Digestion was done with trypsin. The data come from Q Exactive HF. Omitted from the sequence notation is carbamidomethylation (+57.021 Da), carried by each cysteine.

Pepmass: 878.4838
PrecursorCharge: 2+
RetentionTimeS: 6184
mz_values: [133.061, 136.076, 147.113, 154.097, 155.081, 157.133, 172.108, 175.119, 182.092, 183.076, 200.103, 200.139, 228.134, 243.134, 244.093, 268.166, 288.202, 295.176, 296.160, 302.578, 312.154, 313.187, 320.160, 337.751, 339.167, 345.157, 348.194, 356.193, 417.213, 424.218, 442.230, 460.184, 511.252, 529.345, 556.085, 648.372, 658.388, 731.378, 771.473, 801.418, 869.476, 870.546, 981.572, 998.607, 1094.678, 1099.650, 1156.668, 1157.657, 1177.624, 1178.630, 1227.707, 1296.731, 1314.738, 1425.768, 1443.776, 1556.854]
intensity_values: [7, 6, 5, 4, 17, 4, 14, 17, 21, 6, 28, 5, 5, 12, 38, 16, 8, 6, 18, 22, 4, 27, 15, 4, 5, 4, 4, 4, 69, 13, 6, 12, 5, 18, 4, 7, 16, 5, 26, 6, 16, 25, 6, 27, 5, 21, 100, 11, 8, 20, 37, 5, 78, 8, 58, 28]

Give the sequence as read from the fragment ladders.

The neutral mass of the precursor (m/z 878.4838, 2+) is 1754.953 Da.

y-ion ladder, read starting at the C-terminus, from H2O plus a proton (19.018):
y1 175.119: +156.101 = R
y2 288.202: +113.083 = L/I
y4 529.345: +241.143 = perhaps L/I + Q (order unknown)
y5 658.388: +129.043 = E
y6 771.473: +113.085 = L/I
y7 870.546: +99.073 = V
y8 998.607: +128.061 = Q
y9 1099.650: +101.043 = T
y10 1156.668: +57.018 = G
y11 1227.707: +71.039 = A
y12 1314.738: +87.031 = S
y13 1443.776: +129.038 = E
y14 1556.854: +113.078 = L/I
Last y ion to whole peptide (MH+): 199.11 = perhaps A + Q (order unknown)

b series (read from the N-terminus; start 1.007, a proton):
b2 200.103: +199.096 = perhaps A + Q (order unknown)
b3 313.187: +113.084 = L/I
b4 442.230: +129.043 = E

That gives (199.096 Da)LESAGTQVLE(241.143 Da)LR; these steps do not settle the rest. L = Leu or Ile.

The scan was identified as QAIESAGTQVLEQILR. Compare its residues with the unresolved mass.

199.096: QA, 199.096 by calculation
241.143: QI, 241.143 by calculation
Peptide mass: 1754.953 Da (calculated).

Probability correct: 0.99
Ions assigned: 175.119 = y1, 288.202 = y2, 529.345 = y4, 658.388 = y5, 771.473 = y6, 870.546 = y7, 998.607 = y8, 1099.650 = y9, 1156.668 = y10, 1227.707 = y11, 1314.738 = y12, 1443.776 = y13, 1556.854 = y14, 200.103 = b2, 313.187 = b3, 442.230 = b4, 981.572 = y8-17, 1296.731 = y12-18, 1425.768 = y13-18, 182.092 = b2-18, 183.076 = b2-17, 295.176 = b3-18, 296.160 = b3-17, 424.218 = b4-18, 511.252 = b5-18, 172.108 = a2, 869.476 = precursor-18^2, 200.139 = int(QV-28), 228.134 = int(QV), 243.134 = int(IE)